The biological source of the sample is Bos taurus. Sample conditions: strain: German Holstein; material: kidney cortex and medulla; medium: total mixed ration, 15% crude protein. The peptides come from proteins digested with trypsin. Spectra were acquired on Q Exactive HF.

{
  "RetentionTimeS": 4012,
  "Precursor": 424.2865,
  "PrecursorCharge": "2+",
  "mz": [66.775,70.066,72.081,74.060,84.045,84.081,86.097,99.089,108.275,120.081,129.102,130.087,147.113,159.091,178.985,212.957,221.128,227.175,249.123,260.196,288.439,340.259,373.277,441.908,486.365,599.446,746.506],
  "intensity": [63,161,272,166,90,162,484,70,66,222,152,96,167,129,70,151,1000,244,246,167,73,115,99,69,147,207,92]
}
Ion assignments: y1 147.113, y2 260.196, y3 373.277, y4 486.365, y5 599.446, b2 249.123, y1-H2O 129.102, y1-NH3 130.087, a1 74.060, a2 221.128, internal LI 227.175, internal LII 340.259, imm(K-NH3) 84.081, imm(L/I) 86.097, imm(F) 120.081
Leading candidate: TFLIIIK
Assignment confidence: very high
PTMs: none
Formula: C43H74N8O9
Monoisotopic mass: 846.5579 Da
Intensity explained: 74%
Backbone bonds with an ion: 5 of 6
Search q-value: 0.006
Measured neutral mass: 846.558 Da
Order taken from the database: T1-F2